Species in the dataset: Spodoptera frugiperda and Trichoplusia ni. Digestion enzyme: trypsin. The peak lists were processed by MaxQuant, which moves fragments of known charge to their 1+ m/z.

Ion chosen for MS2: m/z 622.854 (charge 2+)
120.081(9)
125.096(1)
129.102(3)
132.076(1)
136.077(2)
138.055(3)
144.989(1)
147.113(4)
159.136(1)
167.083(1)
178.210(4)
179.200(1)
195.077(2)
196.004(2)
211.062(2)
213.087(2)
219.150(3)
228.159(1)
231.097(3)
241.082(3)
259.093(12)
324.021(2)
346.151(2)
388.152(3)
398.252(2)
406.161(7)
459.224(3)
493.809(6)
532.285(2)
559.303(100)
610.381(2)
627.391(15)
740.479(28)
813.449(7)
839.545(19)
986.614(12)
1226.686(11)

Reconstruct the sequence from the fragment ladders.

Precursor: m/z 622.854; charge: 2+; neutral mass: 1243.693 Da.

With water plus a proton (19.018) as the starting point, the y ladder from the C-terminus reads:
y1 147.113: +128.095 = K
y(n) 627.391: +480.278 = an unresolved gap
y(n) 740.479: +113.088 = L/I
y(n) 839.545: +99.066 = V
y(n) 986.614: +147.069 = F
Final y -> MH+: 258.09 = a mass that would fit E + E

Here is the b series, read from the N-terminus and starting from a proton (1.007):
b2 259.093: +258.086 = a mass that would fit E + E
b3 406.161: +147.068 = F

These singly charged ions give only part of the sequence: <gap 258.086>FVL<gap 480.278>K. L stands for leucine or isoleucine, which have the same mass.

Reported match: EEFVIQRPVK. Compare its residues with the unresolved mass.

- EE: calculated 258.085, observed 258.086
- QRPV: calculated 480.281, observed 480.278
Peptide mass: 1243.692 Da (calculated).

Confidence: 0.99
Peak identities:
ion	m/z
imm(F)	120.08
y1-H2O	129.10
y1	147.11
a2	231.10
b2-H2O	241.08
b2	259.09
b3-H2O	388.15
int. IQR	398.25
b3	406.16
y8 2+	493.81
y5	627.39
y6	740.48
y7	839.55
y8	986.61